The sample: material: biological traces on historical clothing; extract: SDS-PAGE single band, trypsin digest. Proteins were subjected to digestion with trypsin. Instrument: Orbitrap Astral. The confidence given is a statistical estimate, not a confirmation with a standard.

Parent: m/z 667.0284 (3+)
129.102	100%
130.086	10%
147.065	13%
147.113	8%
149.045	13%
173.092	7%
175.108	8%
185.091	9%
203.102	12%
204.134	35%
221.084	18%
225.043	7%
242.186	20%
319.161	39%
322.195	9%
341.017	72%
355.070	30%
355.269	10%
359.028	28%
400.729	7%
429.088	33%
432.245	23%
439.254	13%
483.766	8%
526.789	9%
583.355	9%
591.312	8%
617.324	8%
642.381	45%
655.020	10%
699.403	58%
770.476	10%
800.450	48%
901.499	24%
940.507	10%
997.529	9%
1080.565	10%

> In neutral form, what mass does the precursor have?
Subtract 1.00728 from the m/z and multiply the result by 3: 1998.063 Da.

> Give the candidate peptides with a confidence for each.
LKIGNGLEDGTTTGPLIDGK
Probability correct: 99%
Also possible: none in contention

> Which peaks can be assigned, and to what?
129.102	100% y(1)-18
130.086	10% y(1)-17
147.065	13% ?
147.113	8% y(1)
149.045	13% ?
173.092	7% ?
175.108	8% int. TT-28
185.091	9% int. TT-18
203.102	12% int. TT
204.134	35% y(2)
221.084	18% ?
225.043	7% ?
242.186	20% b(2)
319.161	39% y(3)
322.195	9% ?
341.017	72% ?
355.070	30% ?
355.269	10% b(3)
359.028	28% ?
400.729	7% y(8)(2+)
429.088	33% ?
432.245	23% y(4)
439.254	13% int. PLID
483.766	8% ?
526.789	9% ?
583.355	9% b(6)
591.312	8% b(12)-18(2+)
617.324	8% ?
642.381	45% y(6)
655.020	10% ?
699.403	58% y(7)
770.476	10% ?
800.450	48% y(8)
901.499	24% y(9)
940.507	10% b(9)
997.529	9% b(10)
1080.565	10% b(11)-18

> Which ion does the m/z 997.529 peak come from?
The ion observed at m/z 997.529 is b(10). It represents the first 10 residues (LKIGNGLEDG), charge 1+.